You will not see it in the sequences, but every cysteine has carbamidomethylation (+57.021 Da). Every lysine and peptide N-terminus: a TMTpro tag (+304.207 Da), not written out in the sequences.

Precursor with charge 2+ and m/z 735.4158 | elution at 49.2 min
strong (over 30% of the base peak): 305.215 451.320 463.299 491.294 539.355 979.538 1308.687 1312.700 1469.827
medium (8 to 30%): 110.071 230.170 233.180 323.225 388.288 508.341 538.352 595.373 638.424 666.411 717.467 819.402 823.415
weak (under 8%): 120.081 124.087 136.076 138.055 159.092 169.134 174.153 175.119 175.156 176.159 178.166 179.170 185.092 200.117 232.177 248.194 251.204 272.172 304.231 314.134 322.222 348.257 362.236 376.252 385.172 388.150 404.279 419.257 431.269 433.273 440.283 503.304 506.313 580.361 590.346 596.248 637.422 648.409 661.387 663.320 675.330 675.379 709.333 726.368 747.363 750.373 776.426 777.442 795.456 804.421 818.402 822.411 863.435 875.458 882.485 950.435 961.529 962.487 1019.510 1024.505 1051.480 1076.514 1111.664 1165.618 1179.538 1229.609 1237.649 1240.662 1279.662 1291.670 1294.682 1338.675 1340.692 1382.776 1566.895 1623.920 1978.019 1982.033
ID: WPSEASGK
Confidence: 99%
Close rivals: none
Modified residues: only the fixed ones
Chemical formula: C54[13C]14H106N12[15N]4O19
Monoisotopic mass: 1468.8171 Da
Precursor error: -0.1 ppm
Share of listed intensity explained: 48%
Cleavages seen: 7 of 7
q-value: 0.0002
Taxon: Rattus norvegicus
Assigned peaks:
- immonium W, 159.092
- tag ion, 305.215
- int PSE, 314.134
- int PSEA, 385.172
- y(1)+, 451.320
- a(1)+, 463.299
- b(1)+, 491.294
- y(2)+, 508.341
- y(3)+, 595.373
- y(4)+, 666.411
- b(3)+, 675.379
- a(4)+, 776.426
- y(5)-H2O+, 777.442
- y(5)+, 795.456
- b(4)+, 804.421
- b(5)+, 875.458
- y(6)+, 882.485
- y(7)-H2O+, 961.529
- b(6)+, 962.487
- y(7)+, 979.538
- b(7)+, 1019.510
- parent+, 1469.827

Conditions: The sample was sourced from Rattus norvegicus. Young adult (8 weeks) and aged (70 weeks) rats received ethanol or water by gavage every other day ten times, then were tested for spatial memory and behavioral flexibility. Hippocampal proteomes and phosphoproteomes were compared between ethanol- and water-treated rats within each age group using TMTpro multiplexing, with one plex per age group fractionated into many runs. Sample details: material: hippocampus; time: aged (70 weeks old at start); tmt mix: ethanol gavage and water gavage rats; fraction: 7. The digest was prepared with trypsin. Instrument = Q Exactive HF.